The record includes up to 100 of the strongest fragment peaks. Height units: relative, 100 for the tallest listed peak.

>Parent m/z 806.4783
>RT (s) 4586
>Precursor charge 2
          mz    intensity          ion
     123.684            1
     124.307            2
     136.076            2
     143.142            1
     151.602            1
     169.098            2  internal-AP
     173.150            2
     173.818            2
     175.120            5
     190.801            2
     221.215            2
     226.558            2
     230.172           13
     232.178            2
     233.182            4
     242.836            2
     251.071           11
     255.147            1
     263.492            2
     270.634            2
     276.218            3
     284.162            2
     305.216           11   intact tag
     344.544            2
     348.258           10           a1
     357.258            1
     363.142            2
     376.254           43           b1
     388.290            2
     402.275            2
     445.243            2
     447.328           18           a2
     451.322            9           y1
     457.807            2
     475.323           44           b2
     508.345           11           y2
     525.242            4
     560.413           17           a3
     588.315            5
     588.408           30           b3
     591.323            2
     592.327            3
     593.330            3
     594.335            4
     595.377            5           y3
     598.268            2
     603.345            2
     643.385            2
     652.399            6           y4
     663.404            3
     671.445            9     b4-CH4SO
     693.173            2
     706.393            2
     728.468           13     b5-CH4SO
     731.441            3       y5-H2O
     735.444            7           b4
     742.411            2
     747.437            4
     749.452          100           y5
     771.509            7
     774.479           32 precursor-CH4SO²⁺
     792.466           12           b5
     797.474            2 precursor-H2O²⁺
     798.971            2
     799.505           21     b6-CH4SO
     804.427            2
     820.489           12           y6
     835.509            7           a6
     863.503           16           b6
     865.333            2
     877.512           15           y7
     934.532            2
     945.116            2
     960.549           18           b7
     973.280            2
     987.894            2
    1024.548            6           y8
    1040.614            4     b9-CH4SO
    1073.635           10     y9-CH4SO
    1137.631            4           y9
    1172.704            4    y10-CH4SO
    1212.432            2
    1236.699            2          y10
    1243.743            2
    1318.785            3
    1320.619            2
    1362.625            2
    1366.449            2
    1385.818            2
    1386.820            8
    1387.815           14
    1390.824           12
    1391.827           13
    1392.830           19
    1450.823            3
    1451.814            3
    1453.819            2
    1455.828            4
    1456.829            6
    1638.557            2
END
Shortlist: {"[+304.2071]-AVIM[+15.9949]GAPGSGK[+304.2071]": "very strong"}
Formula: C58[13C]14H124N14[15N]4O20S
Theoretical neutral mass: 1610.9311 Da
Precursor error: +6.8 ppm
Explained intensity: 68%
Cleavages seen: 10 of 10
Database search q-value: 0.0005
Species: Mus musculus
Observed mass: 1610.942 Da
Order taken from the database: none

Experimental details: Species: Mus musculus. Sample conditions: run type: fraction series; material: hippocampus; fraction: 15. Proteins were cut into peptides with trypsin. The measurements used Orbitrap Exploris 480 as the mass spectrometer and HCD for fragmentation.